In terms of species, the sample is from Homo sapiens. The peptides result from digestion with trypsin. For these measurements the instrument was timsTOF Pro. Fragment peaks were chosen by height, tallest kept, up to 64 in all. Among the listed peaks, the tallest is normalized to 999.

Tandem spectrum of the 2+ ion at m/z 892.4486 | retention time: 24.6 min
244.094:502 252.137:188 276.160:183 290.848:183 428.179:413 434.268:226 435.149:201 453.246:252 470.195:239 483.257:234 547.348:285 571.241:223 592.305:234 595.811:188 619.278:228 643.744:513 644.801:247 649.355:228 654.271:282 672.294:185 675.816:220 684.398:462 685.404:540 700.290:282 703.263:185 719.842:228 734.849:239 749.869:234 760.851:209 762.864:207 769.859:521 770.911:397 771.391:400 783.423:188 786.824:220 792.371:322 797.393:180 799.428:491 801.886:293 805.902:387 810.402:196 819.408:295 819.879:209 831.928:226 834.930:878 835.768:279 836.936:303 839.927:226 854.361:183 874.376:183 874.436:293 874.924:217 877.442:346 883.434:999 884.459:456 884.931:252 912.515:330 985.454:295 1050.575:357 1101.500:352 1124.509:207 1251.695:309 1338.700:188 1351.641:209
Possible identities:
#1 DQTTSTTHIN[+0.9840]HISTVK (firm, 99%)
Elemental formula: C74H122N22O29
Calculated monoisotopic mass: 1782.8748 Da
Mass error: +4.4 ppm
Share of listed intensity explained: 39%
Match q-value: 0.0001
Protein: Protein FAM171B (FAM171B, Q6P995)
Protein's organism: Homo sapiens
Precursor neutral mass: 1782.883 Da
Order not shown by the fragments: S5-H8, S13-T14
Peaks accounted for:
* 434.268 = y4
* 547.348 = y5 +I
* 684.398 = y6 +H
* 799.428 = y7 +N[+0.9840]
* 912.515 = y8 +I
* 1338.700 = y12
* 770.911 = y14++ +TT
* 834.930 = y15++ +Q
* 244.094 = b2 +DQ
* 985.454 = b9
* 619.278 = b11++ +N[+0.9840]H
* 675.816 = b12++ +I
* 769.859 = b14++ +ST
* 819.408 = b15++ +V
* 428.179 = b4-H2O
* 854.361 = b8-H2O
* 760.851 = b14-H2O++
* 810.402 = b15-H2O++
* 883.434 = precursor-H2O++
* 453.246 = int(TTHI)